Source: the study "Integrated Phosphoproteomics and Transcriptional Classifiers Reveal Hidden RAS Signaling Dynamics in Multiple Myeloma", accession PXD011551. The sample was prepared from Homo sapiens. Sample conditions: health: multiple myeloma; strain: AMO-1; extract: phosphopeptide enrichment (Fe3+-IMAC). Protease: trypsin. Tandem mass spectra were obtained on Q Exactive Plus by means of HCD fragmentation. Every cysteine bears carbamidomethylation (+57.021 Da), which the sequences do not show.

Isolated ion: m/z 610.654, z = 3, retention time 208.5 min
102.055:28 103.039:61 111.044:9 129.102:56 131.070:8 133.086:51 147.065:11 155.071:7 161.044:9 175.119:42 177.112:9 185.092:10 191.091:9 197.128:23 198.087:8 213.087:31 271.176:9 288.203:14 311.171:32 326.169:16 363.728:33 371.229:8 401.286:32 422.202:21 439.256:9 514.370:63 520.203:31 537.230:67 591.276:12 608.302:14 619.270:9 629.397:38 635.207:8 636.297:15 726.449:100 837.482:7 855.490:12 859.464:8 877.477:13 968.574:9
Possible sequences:
1. [-17.0265]-QIS[+79.9663]QDVKLEPDILLR (confidence 99%)
Molecular formula: C78H133N20O28P
Monoisotopic mass: 1828.9336 Da
Bonds covered: 9 of 14
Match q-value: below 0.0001
Protein's organism: Homo sapiens
Precursor neutral mass: 1828.940 Da
Residues whose order the peaks leave open: Q1-D5, V6-K7
Peak annotations: {"102.055": "immonium E", "175.119": "y1", "185.092": "internal-PD-CO", "197.128": "a2", "213.087": "internal-PD", "271.176": "y2-NH3", "288.203": "y2", "326.169": "internal-PDI", "363.728": "y6 2+", "371.229": "internal-KLE", "401.286": "y3", "422.202": "b4-H3PO4", "439.256": "internal-PDIL", "514.370": "y4", "537.230": "b5-H3PO4", "629.397": "y5", "635.207": "b5", "636.297": "b6-H3PO4", "726.449": "y6", "837.482": "y7-H2O", "855.490": "y7", "877.477": "b8-H3PO4", "968.574": "y8"}